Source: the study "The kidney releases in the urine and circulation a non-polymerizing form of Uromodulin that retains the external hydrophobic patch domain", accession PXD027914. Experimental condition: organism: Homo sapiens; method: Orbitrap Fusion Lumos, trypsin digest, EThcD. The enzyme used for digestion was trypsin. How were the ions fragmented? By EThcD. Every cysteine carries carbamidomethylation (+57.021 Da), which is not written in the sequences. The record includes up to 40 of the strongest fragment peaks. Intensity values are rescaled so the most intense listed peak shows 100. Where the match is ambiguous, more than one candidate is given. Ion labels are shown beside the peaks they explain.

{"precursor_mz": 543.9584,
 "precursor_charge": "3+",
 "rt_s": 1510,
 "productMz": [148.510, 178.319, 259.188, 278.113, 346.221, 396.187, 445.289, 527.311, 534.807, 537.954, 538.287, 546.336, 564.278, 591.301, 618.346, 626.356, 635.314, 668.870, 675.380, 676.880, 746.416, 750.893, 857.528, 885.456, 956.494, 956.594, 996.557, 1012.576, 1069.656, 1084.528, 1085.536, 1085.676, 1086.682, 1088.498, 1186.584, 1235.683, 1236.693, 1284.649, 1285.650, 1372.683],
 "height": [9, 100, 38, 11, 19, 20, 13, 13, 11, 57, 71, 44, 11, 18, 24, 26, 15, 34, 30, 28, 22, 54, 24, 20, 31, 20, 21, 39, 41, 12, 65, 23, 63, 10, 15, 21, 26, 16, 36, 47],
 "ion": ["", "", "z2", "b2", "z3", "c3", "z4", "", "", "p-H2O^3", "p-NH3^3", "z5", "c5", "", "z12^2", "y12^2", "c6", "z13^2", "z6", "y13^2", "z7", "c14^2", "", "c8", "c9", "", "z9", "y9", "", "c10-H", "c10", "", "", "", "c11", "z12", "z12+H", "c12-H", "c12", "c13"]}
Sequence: YNTAPAHIAETVSKK, 0.99
Mass error: +0.7 ppm
Intensity explained: 72%
Backbone bonds with an ion: 11 of 14
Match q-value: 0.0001
Neutral mass: 1628.853 Da